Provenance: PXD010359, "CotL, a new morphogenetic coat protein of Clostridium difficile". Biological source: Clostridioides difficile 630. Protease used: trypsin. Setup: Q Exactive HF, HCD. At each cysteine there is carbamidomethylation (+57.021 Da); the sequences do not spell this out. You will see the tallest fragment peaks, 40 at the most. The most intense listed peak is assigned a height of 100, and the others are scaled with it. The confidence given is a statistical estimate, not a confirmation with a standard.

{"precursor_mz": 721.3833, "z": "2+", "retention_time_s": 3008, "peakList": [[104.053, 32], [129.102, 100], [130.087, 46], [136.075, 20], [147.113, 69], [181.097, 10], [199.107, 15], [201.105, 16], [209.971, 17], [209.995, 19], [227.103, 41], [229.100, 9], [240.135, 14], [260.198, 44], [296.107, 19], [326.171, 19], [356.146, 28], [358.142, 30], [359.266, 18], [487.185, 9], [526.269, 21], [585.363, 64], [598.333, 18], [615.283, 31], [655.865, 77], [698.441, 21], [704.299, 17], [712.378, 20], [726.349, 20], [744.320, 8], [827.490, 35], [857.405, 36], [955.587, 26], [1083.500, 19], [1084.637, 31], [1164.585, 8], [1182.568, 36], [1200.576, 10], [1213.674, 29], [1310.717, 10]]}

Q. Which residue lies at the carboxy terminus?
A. Residue: lysine (K).

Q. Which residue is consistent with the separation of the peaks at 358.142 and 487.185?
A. A difference of 129.043 is observed; it matches glutamate (E), residue mass 129.043.

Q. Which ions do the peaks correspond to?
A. 104.05 -> immonium M, 129.10 -> y1-H2O, 130.09 -> y1-NH3, 147.11 -> y1, 199.11 -> internal PE-CO, 201.11 -> a2, 227.10 -> internal PE, 229.10 -> b2, 260.20 -> y2, 326.17 -> internal PEV, 356.15 -> internal PEE, 358.14 -> b3, 359.27 -> y3, 487.19 -> b4, 585.36 -> y5, 598.33 -> y10-H2O²⁺, 615.28 -> b5, 655.87 -> y11²⁺, 698.44 -> y6, 712.38 -> precursor-H2O²⁺, 744.32 -> b6, 827.49 -> y7, 857.41 -> b7, 955.59 -> y8, 1083.50 -> b9, 1084.64 -> y9, 1182.57 -> b10, 1213.67 -> y10, 1310.72 -> y11

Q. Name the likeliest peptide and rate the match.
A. MPEEKELPEVIK (prob. 0.99)

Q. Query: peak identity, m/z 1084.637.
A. m/z 1084.637 is labelled y9, which refers to the last 9 residues (EKELPEVIK), charge 1+.

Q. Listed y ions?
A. y1, y2, y3, y5, y6, y7, y8, y9, y10 and y11.